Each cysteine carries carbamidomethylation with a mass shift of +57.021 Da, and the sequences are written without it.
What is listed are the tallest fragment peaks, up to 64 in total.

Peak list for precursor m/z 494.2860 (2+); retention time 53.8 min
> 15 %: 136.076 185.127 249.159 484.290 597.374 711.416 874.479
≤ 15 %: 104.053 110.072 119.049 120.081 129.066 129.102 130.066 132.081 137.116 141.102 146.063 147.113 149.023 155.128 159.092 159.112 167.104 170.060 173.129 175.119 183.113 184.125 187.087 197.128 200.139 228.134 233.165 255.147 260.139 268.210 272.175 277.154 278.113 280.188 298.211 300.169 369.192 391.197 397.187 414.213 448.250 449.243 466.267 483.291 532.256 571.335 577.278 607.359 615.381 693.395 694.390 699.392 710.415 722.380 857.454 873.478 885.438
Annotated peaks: y1 (185.127); y2 (298.211); y3 (484.290); y4 (597.374); y5 (711.416); y6 (874.479); b2 (277.154); b3 (391.197); y5-NH3 (694.390); y6-NH3 (857.454); a2 (249.159); int. NI-CO (200.139); int. NI (228.134); int. IW-CO (272.175); int. YN (278.113); int. IW (300.169); int. NIW (414.213); int. YNIW (577.278); imm. Y (136.076); imm. W (159.092)
Peptide matches:
- LYNIWIR[Label:13C(6)15N(4)], 0.99
Modifications: a heavy SILAC label on R7 | Molecular formula: C42[13C]6H72N8[15N]4O10 | Monoisotopic mass: 986.5577 Da | Explained intensity: 77% | Backbone bonds with an ion: 6 of 6 | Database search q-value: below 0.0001 | Neutral mass: 986.557 Da | Order not fixed by the main ion series: none

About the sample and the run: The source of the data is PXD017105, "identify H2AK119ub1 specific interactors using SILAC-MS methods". Organism(s): Homo sapiens. Conditions of this sample: strain: HEK293T; material: nuclear extract pull-down; extract: mononucleosome pull-down, in-gel digest; bait: H2AK119ub1 mononucleosome and unmodified H2A mononucleosome mixed. The proteins had been digested by trypsin. Note that the data were acquired on Q Exactive with HCD fragmentation.